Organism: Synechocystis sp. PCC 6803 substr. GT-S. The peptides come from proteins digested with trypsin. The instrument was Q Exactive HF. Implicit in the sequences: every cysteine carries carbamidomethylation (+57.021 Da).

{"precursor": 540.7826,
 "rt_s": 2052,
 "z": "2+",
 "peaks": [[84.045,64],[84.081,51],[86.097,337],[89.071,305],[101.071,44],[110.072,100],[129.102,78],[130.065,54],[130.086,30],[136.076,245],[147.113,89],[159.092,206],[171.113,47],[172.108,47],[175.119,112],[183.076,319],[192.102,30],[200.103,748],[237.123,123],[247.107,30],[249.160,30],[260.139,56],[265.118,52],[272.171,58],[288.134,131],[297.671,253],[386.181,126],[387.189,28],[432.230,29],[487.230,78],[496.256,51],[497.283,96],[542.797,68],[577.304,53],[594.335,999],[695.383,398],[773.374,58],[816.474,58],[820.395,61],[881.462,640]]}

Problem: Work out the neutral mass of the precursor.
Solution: 1079.551 Da, from (m/z − 1.00728) × 2.

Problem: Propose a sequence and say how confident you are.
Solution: AQWTPPQPR, 99%

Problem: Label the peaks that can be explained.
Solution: 84.045 = Q-NH3 immonium, 101.071 = Q immonium, 159.092 = W immonium, 172.108 = a_2+, 175.119 = y_1+, 183.076 = b_2-NH3+, 200.103 = b_2+, 260.139 = internal-WT-CO, 272.171 = y_2+, 288.134 = internal-WT, 297.671 = y_5++, 386.181 = b_3+, 432.230 = y_7-H2O++, 487.230 = b_4+, 496.256 = y_8-H2O++, 497.283 = y_4+, 577.304 = y_5-NH3+, 594.335 = y_5+, 695.383 = y_6+, 881.462 = y_7+

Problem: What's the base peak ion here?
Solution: The peak at m/z 594.335 belongs to y_5+, i.e. the last 5 residues (PPQPR), charge 1+.

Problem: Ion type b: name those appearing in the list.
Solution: b2, b3 and b4.

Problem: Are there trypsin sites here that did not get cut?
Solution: None were missed.